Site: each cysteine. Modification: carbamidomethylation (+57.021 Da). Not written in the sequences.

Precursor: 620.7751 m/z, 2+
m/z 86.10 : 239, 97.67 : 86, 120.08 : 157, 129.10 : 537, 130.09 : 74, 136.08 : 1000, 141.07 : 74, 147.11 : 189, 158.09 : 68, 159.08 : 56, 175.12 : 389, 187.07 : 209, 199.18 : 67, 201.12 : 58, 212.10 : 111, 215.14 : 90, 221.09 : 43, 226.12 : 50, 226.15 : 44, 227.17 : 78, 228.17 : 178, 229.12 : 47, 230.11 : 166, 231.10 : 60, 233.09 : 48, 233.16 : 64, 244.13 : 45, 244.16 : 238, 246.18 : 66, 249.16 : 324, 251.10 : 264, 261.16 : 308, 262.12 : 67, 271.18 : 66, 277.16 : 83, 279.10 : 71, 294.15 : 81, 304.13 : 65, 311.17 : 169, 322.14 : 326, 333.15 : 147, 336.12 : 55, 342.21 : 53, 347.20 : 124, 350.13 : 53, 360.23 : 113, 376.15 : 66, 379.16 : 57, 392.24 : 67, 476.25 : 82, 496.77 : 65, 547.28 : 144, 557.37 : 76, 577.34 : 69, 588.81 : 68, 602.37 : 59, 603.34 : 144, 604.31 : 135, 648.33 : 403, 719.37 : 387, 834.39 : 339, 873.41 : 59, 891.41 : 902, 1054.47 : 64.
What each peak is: -
Proposed sequence: unassigned
Precursor neutral mass: 1239.536 Da

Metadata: Digestion: trypsin. Fragmentation: HCD; instrument: Q Exactive Plus.